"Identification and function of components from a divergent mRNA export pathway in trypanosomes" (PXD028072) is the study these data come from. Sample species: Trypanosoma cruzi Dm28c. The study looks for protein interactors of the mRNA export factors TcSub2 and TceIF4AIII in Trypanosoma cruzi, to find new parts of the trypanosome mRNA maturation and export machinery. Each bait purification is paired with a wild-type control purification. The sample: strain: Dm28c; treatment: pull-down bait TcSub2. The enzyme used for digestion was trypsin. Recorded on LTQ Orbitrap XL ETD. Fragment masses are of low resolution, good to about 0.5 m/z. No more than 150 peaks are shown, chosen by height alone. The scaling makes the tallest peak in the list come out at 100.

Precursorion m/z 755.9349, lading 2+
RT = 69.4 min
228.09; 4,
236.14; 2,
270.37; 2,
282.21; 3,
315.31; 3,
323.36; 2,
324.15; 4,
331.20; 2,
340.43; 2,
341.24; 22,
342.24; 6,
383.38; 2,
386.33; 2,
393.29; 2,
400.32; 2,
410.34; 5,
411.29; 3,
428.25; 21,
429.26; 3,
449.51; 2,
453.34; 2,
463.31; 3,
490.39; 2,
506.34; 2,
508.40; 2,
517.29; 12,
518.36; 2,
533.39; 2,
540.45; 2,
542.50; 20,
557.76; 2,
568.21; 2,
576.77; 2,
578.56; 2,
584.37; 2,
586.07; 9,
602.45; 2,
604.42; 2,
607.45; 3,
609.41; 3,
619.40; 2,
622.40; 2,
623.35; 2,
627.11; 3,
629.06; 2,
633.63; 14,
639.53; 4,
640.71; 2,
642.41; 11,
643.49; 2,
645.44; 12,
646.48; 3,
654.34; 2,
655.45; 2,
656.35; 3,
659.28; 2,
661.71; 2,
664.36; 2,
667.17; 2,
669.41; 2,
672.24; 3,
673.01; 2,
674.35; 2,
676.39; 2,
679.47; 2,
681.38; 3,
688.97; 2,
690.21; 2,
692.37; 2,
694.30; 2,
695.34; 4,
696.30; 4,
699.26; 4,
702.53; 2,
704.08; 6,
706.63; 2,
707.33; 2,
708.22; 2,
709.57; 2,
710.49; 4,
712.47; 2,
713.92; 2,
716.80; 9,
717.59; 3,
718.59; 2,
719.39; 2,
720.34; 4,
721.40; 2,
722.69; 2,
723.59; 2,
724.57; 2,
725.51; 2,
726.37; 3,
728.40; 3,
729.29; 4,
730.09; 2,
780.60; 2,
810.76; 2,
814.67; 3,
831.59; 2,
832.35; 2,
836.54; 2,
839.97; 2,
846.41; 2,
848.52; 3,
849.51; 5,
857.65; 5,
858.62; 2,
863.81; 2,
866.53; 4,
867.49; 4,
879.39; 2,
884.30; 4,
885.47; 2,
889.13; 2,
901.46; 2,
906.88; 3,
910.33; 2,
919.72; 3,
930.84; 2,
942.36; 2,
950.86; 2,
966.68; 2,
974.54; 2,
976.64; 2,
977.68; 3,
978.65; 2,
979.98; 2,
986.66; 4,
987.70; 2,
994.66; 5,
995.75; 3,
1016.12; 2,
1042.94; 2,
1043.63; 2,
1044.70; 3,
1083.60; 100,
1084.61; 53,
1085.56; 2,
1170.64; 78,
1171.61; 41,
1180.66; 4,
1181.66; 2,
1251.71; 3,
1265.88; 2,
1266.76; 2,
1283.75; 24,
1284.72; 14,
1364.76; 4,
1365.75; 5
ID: NLLSPELVQWALK (99%)
PTMs: none
Chemical formula: C71H115N17O19
Explained intensity: 64%
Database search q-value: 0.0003
Precursor neutral mass: 1509.855 Da
Order taken from the database: N1-L2, L7-V8
Assignments: 331.20 y3; 517.29 y4; 645.44 y5; 986.66 y8; 1083.60 y9; 542.50 y9 2+; 1170.64 y10; 586.07 y10 2+; 1283.75 y11; 642.41 y11 2+; 228.09 b2; 341.24 b3; 428.25 b4; 654.34 b6; 866.53 b8; 994.66 b9; 1180.66 b10; 1251.71 b11; 1364.76 b12; 633.63 y11-H2O 2+; 324.15 b3-NH3; 410.34 b4-H2O; 848.52 b8-H2O; 849.51 b8-NH3; 518.36 y4 M+1; 646.48 y5 M+1; 987.70 y8 M+1; 995.75 b9 M+1; 1084.61 y9 M+1; 1171.61 y10 M+1; 1181.66 b10 M+1; 1284.72 y11 M+1; 1365.75 b12 M+1